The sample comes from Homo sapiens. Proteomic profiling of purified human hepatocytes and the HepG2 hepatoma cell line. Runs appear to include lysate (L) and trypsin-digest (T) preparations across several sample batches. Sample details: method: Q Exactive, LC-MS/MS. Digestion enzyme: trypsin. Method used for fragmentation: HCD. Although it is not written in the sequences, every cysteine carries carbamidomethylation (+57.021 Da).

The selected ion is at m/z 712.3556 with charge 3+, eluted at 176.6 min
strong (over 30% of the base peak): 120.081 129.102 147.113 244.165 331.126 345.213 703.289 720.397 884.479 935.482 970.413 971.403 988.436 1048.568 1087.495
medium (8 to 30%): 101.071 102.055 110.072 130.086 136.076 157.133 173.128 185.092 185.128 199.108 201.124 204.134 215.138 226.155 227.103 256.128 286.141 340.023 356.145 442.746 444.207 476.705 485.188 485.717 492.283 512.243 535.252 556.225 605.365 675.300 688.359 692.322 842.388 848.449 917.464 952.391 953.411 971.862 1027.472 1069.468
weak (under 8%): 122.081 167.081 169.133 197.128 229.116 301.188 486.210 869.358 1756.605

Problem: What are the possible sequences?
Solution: FPEEEAPSTVLSQN[Deamidated]LFTPK [98%]

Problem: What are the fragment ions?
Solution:
ion	m/z
y1	147.113
y2	244.165
y3	345.213
y4	492.283
y5	605.365
y6	720.397
y7	848.449
y8	935.482
y9	1048.568
b6	703.289
b10	1087.495
y1-H2O	129.102
y1-NH3	130.086
y2-H2O	226.155
y8-H2O	917.464
b9-H2O	970.413
a6	675.300
int PS-H2O	167.081
int TV-CO	173.128
int PS	185.092
int TP	199.108
int TV	201.124
int PE	227.103
int N[Deamidated]L	229.116
int APS	256.128
int PST	286.141
int SQN[Deamidated]	331.126
int PEE	356.145
int LSQN[Deamidated]	444.207
int PEEE	485.188
int PEEEA	556.225
Imm-Q	101.071
Imm-E	102.055
Imm-F	120.081

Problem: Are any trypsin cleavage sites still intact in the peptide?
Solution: It has none.